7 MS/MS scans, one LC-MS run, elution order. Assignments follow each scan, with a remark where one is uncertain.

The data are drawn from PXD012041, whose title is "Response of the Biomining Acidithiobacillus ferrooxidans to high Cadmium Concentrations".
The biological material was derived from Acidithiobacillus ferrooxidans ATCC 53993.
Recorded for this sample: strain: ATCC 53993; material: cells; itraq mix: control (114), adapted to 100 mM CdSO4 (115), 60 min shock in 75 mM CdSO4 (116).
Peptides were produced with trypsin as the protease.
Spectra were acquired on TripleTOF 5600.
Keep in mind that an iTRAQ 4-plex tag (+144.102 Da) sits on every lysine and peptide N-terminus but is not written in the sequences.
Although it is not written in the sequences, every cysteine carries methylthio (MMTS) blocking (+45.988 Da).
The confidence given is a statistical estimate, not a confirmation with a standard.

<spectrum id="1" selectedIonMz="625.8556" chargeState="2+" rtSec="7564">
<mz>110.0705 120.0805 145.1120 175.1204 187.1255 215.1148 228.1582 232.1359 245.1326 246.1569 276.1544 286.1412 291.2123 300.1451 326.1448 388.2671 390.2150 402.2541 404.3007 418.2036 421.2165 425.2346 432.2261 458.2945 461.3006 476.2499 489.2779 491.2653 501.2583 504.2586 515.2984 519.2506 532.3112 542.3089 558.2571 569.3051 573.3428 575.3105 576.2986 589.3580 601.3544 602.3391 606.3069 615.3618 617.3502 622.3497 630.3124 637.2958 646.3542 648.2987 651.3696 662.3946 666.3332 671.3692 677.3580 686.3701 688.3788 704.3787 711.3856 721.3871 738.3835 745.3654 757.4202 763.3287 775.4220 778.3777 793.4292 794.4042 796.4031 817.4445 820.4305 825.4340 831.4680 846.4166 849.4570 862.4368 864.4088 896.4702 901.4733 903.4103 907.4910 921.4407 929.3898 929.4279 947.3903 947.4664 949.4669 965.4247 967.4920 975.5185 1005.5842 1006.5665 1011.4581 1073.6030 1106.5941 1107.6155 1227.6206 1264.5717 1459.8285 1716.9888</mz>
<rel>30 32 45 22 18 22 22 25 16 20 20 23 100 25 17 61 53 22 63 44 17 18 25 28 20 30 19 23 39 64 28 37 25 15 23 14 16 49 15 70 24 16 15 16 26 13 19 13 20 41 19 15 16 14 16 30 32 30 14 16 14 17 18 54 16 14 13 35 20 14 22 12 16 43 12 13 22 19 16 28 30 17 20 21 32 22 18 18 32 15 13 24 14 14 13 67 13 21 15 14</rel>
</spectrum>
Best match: TVLTLSM[+15.9949]VAR (confidence 0.55) / another sequence or form (confidence 0.45)
Fragment assignments: 175.12 (y1) | 246.16 (b1) | 617.35 (precursor-NH3++) | 775.42 (y7-H2O) | 793.43 (y7) | 1005.58 (b8)

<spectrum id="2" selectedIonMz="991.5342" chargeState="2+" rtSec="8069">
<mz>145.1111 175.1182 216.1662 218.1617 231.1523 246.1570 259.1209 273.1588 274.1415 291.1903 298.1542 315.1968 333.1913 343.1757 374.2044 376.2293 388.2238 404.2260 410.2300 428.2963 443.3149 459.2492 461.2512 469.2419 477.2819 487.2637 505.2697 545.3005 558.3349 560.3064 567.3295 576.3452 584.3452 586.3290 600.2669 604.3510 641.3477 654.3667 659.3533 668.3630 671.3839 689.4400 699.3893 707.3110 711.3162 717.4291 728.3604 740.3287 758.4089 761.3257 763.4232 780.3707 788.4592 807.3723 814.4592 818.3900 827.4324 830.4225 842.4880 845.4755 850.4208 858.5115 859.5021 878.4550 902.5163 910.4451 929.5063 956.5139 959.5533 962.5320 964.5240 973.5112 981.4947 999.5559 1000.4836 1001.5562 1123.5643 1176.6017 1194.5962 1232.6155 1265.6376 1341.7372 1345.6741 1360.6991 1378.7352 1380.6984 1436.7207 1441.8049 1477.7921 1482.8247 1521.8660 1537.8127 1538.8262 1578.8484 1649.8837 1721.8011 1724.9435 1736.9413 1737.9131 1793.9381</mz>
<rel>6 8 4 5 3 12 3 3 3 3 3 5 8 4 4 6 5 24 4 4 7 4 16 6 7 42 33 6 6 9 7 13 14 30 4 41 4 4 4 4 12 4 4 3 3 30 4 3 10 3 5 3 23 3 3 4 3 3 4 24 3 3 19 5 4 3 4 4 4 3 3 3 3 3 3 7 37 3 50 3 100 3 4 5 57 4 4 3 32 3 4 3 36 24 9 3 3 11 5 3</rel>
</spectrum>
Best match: TSATVIAAMFSSSPVAAAR (confidence 0.99)
Modified residues: only the fixed ones
Calculated mass: 1981.0424 Da
Precursor mass error: +5.7 ppm
Fragment assignments: 145.11 (whole tag) | 175.12 (y1) | 218.16 (a1) | 246.16 (b1) | 333.19 (b2) | 376.23 (a3) | 388.22 (y4) | 404.23 (b3) | 477.28 (a4) | 487.26 (b4-H2O) | 505.27 (b4) | 567.33 (y6-NH3) | 576.35 (a5) | 584.35 (y6) | 586.33 (b5-H2O) | 604.35 (b5) | 654.37 (y7-NH3) | 671.38 (y7) | 717.43 (b6) | 758.41 (y8) | 788.46 (b7) | 827.43 (y9-H2O) | 859.50 (b8) | 1123.56 (y11) | 1176.60 (y12-H2O) | 1194.60 (y12) | 1265.64 (y13) | 1360.70 (y14-H2O) | 1378.74 (y14) | 1380.70 (b13-H2O) | 1477.79 (y15) | 1578.85 (y16) | 1649.88 (y17)

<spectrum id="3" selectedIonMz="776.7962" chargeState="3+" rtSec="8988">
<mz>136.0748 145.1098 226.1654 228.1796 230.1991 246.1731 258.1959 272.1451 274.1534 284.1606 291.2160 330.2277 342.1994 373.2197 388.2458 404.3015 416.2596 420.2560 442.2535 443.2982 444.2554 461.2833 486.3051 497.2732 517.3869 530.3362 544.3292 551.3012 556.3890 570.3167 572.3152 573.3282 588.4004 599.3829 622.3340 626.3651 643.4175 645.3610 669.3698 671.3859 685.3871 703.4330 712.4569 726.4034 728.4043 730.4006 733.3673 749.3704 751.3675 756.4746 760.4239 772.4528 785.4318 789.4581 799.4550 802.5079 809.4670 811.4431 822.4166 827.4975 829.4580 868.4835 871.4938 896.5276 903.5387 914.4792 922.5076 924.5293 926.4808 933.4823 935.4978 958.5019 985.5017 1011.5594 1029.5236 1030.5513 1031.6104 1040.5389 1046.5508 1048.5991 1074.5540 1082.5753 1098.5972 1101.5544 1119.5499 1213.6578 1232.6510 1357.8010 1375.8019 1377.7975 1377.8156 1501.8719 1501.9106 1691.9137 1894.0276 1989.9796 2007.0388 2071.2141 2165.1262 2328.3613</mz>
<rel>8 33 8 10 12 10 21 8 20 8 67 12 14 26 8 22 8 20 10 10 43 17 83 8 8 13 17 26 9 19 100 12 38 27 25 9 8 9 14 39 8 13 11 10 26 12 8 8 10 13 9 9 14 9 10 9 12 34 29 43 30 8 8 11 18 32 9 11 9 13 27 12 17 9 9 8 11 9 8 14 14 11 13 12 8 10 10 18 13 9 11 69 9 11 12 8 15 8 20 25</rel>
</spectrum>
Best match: LLDILDPNDKTVDALIK (confidence 0.98)
Modified residues: only the fixed ones
Calculated mass: 2327.3677 Da
Precursor mass error: -0.4 ppm
Organism: Acidithiobacillus ferrooxidans
Fragment assignments: 145.11 (whole tag) | 230.20 (a1) | 258.20 (b1) | 291.22 (y1) | 404.30 (y2) | 486.31 (b3) | 517.39 (y3) | 599.38 (b4) | 703.43 (y5) | 802.51 (y6) | 827.50 (b6) | 1501.87 (y11) | 2071.21 (y16)

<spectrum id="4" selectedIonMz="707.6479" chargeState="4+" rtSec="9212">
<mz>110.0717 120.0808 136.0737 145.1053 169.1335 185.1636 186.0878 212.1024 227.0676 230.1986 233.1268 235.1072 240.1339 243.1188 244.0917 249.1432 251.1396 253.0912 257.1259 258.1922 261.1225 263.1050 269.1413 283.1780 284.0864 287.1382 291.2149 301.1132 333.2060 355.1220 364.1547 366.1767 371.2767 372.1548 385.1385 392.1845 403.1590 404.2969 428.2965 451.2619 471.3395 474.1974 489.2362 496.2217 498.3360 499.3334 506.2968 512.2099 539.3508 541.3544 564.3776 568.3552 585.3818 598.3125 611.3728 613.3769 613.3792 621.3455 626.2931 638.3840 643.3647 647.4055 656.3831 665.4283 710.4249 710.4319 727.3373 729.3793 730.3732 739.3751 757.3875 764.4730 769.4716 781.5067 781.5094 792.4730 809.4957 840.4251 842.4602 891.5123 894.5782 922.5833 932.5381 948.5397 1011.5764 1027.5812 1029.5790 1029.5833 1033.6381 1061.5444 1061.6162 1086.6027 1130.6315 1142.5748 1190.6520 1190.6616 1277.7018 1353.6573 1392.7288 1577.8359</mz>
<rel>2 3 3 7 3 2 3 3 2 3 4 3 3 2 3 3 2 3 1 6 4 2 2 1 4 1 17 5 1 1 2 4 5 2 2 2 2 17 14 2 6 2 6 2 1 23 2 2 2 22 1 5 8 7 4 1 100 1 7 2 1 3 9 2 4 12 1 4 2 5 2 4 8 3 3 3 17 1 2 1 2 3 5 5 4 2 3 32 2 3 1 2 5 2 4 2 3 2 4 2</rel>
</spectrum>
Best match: LLGANPVIVGTAGQDFTPYLDHLK (confidence 0.99)
Modified residues: only the fixed ones
Calculated mass: 2826.5524 Da
Precursor mass error: +3.6 ppm
Organism: Acidithiobacillus ferrooxidans
Fragment assignments: 110.07 (imm. H) | 120.08 (imm. F) | 136.07 (imm. Y) | 186.09 (internal-AN) | 212.10 (internal-NP) | 230.20 (a1) | 233.13 (internal-PY-CO) | 244.09 (internal-QD) | 253.09 (internal-DH) | 257.13 (internal-AGQ) | 258.19 (b1) | 261.12 (internal-PY) | 291.21 (y1) | 301.11 (internal-GQD) | 366.18 (internal-LDH) | 371.28 (b2) | 392.18 (internal-YLD) | 404.30 (y2) | 428.30 (b3) | 471.34 (a4) | 489.24 (internal-PYLD) | 499.33 (b4) | 541.35 (y3) | 585.38 (a5) | 613.38 (b5) | 626.29 (internal-PYLDH) | 656.38 (y4) | 710.43 (b6) | 739.38 (internal-PYLDHL) | 769.47 (y5) | 781.51 (a7) | 792.47 (b7-NH3) | 809.50 (b7) | 922.58 (b8) | 932.54 (y6) | 1011.58 (y7-H2O) | 1029.58 (y7) | 1130.63 (y8) | 1277.70 (y9) | 1392.73 (y10)

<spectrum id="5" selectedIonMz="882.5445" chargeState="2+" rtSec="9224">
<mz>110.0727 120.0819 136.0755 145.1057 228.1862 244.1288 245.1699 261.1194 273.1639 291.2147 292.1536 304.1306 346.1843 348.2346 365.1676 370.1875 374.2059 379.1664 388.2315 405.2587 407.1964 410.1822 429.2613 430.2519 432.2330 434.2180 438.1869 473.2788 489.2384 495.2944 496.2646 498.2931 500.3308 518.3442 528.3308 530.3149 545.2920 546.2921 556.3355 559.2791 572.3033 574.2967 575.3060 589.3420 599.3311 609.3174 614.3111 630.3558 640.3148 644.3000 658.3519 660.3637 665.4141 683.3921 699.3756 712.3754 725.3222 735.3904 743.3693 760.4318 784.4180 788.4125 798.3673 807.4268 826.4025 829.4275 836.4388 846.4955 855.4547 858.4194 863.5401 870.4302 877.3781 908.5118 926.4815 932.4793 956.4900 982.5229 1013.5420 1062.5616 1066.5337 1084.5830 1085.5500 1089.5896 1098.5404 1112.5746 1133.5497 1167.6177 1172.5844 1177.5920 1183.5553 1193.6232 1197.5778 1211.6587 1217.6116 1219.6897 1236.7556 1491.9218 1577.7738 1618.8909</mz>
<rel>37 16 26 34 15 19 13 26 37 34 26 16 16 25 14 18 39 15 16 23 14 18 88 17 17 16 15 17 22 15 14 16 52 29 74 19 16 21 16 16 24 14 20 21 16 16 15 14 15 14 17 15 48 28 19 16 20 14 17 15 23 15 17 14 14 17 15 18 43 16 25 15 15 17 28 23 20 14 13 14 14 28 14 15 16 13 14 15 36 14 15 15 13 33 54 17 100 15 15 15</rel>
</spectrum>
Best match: QVGVPYIVVFLNK (confidence 0.99)
Modified residues: only the fixed ones
Calculated mass: 1763.0589 Da
Precursor mass error: +8.8 ppm
Organism: Acidithiobacillus ferrooxidans
Fragment assignments: 120.08 (imm. F) | 136.08 (imm. Y) | 245.17 (a1) | 273.16 (b1) | 291.21 (y1) | 388.23 (y2-NH3) | 405.26 (y2) | 429.26 (b3) | 473.28 (internal-VPYI) | 500.33 (y3-H2O) | 518.34 (y3) | 528.33 (b4) | 665.41 (y4) | 863.54 (y6) | 1236.76 (y9) | 1491.92 (y12)

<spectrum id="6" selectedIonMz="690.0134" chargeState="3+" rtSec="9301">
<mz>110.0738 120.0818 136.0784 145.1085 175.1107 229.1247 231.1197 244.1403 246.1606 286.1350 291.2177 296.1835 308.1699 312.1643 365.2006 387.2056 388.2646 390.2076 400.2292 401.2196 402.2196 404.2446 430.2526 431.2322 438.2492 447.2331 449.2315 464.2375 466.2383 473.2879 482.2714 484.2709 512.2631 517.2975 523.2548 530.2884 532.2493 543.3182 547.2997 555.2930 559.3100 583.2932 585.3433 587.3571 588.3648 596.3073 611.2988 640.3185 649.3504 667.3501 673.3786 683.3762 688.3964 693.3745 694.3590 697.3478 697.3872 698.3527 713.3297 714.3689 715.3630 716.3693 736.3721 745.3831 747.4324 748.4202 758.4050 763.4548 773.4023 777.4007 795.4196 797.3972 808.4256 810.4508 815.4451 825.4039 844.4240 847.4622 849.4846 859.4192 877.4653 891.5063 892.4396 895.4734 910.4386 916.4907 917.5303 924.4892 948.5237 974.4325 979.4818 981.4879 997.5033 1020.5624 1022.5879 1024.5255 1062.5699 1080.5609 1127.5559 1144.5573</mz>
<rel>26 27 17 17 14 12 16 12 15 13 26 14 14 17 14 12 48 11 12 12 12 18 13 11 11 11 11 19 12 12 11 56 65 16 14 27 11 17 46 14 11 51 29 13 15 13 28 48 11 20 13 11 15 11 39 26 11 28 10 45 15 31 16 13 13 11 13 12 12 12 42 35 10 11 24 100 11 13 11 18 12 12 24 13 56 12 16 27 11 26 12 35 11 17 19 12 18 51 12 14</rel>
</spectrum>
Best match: YGFAGGQVGLDTFFAM[+15.9949]AR (confidence 0.99)
Modified residues: oxidation on M16
Calculated mass: 2067.0006 Da
Precursor mass error: +8.6 ppm
Organism: Acidithiobacillus ferrooxidans
Fragment assignments: 120.08 (imm. F) | 136.08 (imm. Y) | 145.11 (whole tag) | 246.16 (y2) | 308.17 (b1) | 365.20 (b2) | 400.23 (y4-CH4SO) | 464.24 (y4) | 484.27 (a3) | 512.26 (b3) | 547.30 (y5-CH4SO) | 583.29 (b4) | 611.30 (y5) | 640.32 (b5) | 697.35 (b6) | 795.42 (y7-CH4SO) | 825.40 (b7) | 859.42 (y7) | 910.44 (y8-CH4SO) | 974.43 (y8) | 981.49 (b9) | 1144.56 (y10)

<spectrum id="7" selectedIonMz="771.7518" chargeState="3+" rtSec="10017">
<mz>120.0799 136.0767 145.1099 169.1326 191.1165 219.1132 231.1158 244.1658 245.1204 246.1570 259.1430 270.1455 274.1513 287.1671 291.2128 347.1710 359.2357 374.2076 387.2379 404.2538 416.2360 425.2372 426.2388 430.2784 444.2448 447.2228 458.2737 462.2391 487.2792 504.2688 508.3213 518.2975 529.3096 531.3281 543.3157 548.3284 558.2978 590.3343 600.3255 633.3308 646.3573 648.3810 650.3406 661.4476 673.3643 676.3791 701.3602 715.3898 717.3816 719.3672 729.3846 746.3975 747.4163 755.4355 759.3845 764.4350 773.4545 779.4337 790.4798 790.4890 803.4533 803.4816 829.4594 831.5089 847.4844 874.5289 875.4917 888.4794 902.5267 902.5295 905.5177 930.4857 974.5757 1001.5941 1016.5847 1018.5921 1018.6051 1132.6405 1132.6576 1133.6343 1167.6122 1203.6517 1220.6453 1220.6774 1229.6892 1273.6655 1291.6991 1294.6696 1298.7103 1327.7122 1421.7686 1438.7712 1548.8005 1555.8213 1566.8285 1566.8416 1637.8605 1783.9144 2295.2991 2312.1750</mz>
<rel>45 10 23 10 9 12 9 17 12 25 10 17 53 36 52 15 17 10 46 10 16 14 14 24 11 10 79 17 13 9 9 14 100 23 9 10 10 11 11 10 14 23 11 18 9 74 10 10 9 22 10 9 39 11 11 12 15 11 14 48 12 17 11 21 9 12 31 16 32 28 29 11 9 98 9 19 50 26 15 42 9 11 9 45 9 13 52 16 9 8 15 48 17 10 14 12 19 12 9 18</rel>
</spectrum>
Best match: ELAAFAQFASDLDEITRK (confidence 0.99)
Modified residues: only the fixed ones
Calculated mass: 2312.2256 Da
Precursor mass error: +3.4 ppm
Organism: Acidithiobacillus ferrooxidans
Fragment assignments: 120.08 (imm. F) | 145.11 (whole tag) | 191.12 (internal-AF-CO) | 219.11 (internal-AF) | 246.16 (a1) | 274.15 (b1) | 291.21 (y1) | 347.17 (internal-FAQ) | 359.24 (a2) | 387.24 (b2) | 430.28 (a3) | 458.27 (b3) | 529.31 (b4) | 646.36 (y10++) | 648.38 (a5) | 661.45 (y4) | 676.38 (b5) | 747.42 (b6) | 773.45 (y5-NH3) | 790.49 (y5) | 888.48 (y6-NH3) | 905.52 (y6) | 1018.61 (y7) | 1133.63 (y8) | 1203.65 (y9-NH3) | 1220.65 (y9) | 1291.70 (y10) | 1438.77 (y11) | 1548.80 (y12-H2O) | 1566.83 (y12) | 1637.86 (y13)